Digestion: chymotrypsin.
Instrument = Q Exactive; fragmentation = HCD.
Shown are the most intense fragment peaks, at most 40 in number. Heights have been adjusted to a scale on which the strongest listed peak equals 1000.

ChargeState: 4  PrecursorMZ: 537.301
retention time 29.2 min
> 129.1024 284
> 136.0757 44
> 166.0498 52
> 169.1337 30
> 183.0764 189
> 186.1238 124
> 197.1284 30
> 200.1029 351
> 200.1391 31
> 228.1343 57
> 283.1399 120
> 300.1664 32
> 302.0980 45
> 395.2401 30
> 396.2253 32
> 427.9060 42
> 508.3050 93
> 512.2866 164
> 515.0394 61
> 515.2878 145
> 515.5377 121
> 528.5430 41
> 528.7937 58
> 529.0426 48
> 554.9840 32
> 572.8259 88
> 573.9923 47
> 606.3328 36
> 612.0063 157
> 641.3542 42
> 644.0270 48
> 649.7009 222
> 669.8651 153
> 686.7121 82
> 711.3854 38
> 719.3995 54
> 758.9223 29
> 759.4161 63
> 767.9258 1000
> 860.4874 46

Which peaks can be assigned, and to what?
508.31 (y10(2+)), 572.83 (y11(2+)), 641.35 (y12(2+)), 427.91 (y12(3+)), 669.87 (y13(2+)), 719.40 (y14(2+)), 767.93 (y15(2+)), 512.29 (y15(3+)), 554.98 (y16(3+)), 860.49 (y17(2+)), 573.99 (y17(3+)), 612.01 (y18(3+)), 649.70 (y19(3+)), 200.10 (b2), 758.92 (y15-18(2+)), 759.42 (y15-17(2+)), 183.08 (b2-17), 396.23 (b8-17(2+)), 169.13 (int(PV-28)), 186.12 (int(GK)), 197.13 (int(PV)), 200.14 (int(LN-28)), 228.13 (int(LN)), 300.17 (int(NGK))

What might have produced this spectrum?
AQLNGKPVGHEGGLRGSSRLL - 99%

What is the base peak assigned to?
mz=767.9258; ion=y15(2+); description=the last 15 residues (PVGHEGGLRGSSRLL), charge 2+

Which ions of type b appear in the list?
b2.

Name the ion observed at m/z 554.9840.
The peak at m/z 554.9840 is y16(3+): the last 16 residues (KPVGHEGGLRGSSRLL), charge 3+.

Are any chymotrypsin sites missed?
3 in total, after L3, L14 and L20.